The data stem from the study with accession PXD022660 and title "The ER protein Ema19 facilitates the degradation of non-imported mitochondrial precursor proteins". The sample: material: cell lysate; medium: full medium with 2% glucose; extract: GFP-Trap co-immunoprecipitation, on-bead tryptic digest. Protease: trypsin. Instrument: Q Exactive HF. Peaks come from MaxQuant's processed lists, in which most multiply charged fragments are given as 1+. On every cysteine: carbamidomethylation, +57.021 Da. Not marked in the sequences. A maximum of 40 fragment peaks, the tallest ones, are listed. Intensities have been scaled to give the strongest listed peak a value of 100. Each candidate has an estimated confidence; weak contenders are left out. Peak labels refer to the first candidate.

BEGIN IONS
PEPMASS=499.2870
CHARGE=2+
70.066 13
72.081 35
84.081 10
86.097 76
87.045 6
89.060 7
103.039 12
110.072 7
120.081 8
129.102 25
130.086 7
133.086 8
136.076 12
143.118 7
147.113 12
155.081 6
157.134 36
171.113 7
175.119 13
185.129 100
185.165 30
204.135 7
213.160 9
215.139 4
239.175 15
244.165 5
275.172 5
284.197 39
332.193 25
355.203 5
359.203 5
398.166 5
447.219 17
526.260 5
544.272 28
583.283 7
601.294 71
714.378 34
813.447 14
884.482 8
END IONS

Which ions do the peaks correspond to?
imm. V at 72.081, imm. K-NH3 at 84.081, imm. L/I at 86.097, imm. F at 120.081, y1-H2O at 129.102, y1-NH3 at 130.086, imm. Y at 136.076, int AV-CO at 143.118, y1 at 147.113, a2 at 157.134, int AV at 171.113, b2 at 185.129, int VL-CO at 185.165, int VL at 213.160, b3 at 284.197, int FSY at 398.166, y4-H2O at 526.260, y4 at 544.272, y5-H2O at 583.283, y5 at 601.294, y6 at 714.378, y7 at 813.447, y8 at 884.482

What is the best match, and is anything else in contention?
1) IAVLGFSYK (prob. 90%)

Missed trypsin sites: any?
Zero.

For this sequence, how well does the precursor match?
The calculated m/z equals 499.2895; accordingly, the error equals -5.0 ppm.

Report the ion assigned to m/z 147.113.
That peak, m/z 147.113, is y1: the last residue (K), charge 1+.